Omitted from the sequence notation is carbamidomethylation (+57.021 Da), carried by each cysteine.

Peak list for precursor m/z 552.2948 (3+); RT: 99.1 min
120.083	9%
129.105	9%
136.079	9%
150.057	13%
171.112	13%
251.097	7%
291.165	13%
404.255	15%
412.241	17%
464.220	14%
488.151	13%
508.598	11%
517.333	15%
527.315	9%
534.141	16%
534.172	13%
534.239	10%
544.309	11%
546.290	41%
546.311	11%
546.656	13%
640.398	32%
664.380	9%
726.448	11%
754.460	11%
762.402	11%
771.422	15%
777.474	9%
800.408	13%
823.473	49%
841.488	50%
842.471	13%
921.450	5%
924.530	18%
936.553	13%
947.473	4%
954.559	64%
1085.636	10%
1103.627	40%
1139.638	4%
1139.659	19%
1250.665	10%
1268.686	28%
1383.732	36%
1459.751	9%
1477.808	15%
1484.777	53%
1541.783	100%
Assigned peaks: 291.17 y3 +GSK | 404.26 y4 +L | 517.33 y5 +I | 664.38 y6 +M(+15.99) | 777.47 y7 +I | 924.53 y8 +F | 1139.66 y10 +SK | 1268.69 y11 +E | 1383.73 y12 +D | 1484.78 y13 +T | 1541.78 y14 +G | 171.11 b2 +LG | 1250.67 y11-H2O | 1477.81 y14-CH4SO | 762.40 y14-H2O²⁺ | 546.29 parent-H2O³⁺ | 120.08 imm F
Proposed sequence: LGTDESKFIM(+15.99)ILGSK
Probability: 0.99
Alternative assignments: none close
Calculated mass: 1653.8648 Da
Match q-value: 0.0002
Source protein: Annexin (D915_007003, A0A4E0RZC0)
Order not shown by the fragments: S6-K7, G13-K15

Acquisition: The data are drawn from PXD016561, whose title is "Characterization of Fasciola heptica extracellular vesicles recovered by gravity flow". The sample is from Fasciola hepatica. Sample details: material: extracellular vesicles from excretory-secretory products; time: adult stage, 5 h culture; extract: gravity flow dialysis isolation. The protein sample was treated with trypsin for digestion.